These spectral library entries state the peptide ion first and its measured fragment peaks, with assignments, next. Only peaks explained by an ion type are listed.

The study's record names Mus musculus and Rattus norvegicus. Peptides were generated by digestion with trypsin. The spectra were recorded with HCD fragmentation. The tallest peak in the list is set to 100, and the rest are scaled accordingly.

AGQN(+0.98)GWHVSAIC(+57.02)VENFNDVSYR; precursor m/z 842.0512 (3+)
[
101.071|49 "a2"
110.071|23 "imm(H)"
120.081|35 "imm(F)"
129.065|24 "b2"
133.043|49 "imm(C(cam))"
136.075|30 "imm(Y)"
157.132|10 "internal AI-CO"
159.091|10 "imm(W)"
175.119|66 "y1"
185.128|13 "internal AI"
186.088|17 "internal GQ"
232.110|35 "internal C(+57.02)V-CO"
257.123|20 "b3"
260.105|26 "internal C(+57.02)V"
274.121|13 "internal IC(+57.02)"
338.181|13 "y2"
425.215|44 "y3"
460.705|10 "b9-H2O 2+"
505.233|20 "b10 2+"
524.285|56 "y4"
639.306|24 "y5"
641.786|12 "b12 2+"
735.318|12 "y6-H2O"
752.310|18 "b7"
753.343|91 "y6"
851.371|30 "b8"
900.421|68 "y7"
938.394|30 "b9"
991.438|23 "b10-H2O"
997.437|17 "y8-NH3"
1009.441|47 "b10"
1014.460|88 "y8"
1050.441|11 "b19 2+"
1068.504|11 "y18-NH3 2+"
1122.535|55 "b11"
1125.491|28 "y9-H2O"
1126.482|31 "y9-NH3"
1143.498|100 "y9"
1242.558|30 "y10"
1243.577|16 "y10 isotope"
1282.556|28 "b12"
1385.569|14 "y11-NH3"
1402.602|26 "y11"
]
ID confidence: 0.90